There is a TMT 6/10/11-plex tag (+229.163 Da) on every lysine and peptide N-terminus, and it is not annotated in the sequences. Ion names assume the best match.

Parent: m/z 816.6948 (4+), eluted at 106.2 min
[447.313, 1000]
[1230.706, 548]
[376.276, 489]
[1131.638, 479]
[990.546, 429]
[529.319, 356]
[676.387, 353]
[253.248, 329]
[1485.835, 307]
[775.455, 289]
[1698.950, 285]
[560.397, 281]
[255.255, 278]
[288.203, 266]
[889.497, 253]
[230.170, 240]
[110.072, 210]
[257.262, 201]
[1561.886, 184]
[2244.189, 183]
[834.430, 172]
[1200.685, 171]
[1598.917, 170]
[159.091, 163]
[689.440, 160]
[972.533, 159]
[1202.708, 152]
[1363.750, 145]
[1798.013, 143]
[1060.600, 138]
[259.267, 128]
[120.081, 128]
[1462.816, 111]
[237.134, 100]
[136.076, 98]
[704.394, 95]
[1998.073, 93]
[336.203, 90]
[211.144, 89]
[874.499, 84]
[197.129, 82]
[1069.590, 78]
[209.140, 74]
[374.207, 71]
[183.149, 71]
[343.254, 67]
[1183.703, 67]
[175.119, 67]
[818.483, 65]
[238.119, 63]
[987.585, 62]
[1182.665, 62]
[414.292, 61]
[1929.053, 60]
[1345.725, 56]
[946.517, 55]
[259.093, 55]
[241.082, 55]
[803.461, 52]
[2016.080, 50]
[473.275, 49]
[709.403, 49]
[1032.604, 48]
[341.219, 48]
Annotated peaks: y1 +K at 376.276; y2 +A at 447.313; y3 +I at 560.397; y4 +E at 689.440; y5 +E at 818.483; b1 +L at 343.254; b2 +A at 414.292; b3 +D at 529.319; b4 +F at 676.387; b5 +V at 775.455; b6 +N at 889.497; b7 +T at 990.546; b9 +PL at 1200.685; b10 +Y at 1363.750; b11 +V at 1462.816; b12 +V at 1561.886; b13 +H at 1698.950; b14 +V at 1798.013; b15 +M at 1929.053; b16 +S at 2016.080; b18 +ID at 2244.189; b7-H2O at 972.533; b8-H2O at 1069.590; b9-H2O at 1182.665; b10-H2O at 1345.725; b16-H2O at 1998.073; internal-PL-CO at 183.149; internal-VH-CO at 209.140; internal-PL at 211.144; internal-VH at 237.134; internal-EE-H2O at 241.082; internal-EE at 259.093; internal-VVH at 336.203; internal-PLY at 374.207; internal-PLYV at 473.275; internal-PLYVVH at 709.403; imm H at 110.072; imm F at 120.081; imm Y at 136.076; whole tag at 230.170
Possible sequences:
1) LADFVNTPLYVVHVMSIDAMEEIAK, probability 0.99
Modifications: only the fixed ones
Molecular formula: C143[13C]8H241N31[15N]2O42S2
Bond coverage: 21 of 24
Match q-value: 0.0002
Observed mass: 3262.750 Da

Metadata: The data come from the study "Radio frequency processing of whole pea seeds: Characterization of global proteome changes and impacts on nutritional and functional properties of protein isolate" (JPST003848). Taxon: Lathyrus oleraceus subsp. oleraceus. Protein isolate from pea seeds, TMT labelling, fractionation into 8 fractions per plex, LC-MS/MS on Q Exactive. Experimental condition: material: seed protein isolate. Proteolytic enzyme: trypsin. The instrument in this experiment was Q Exactive.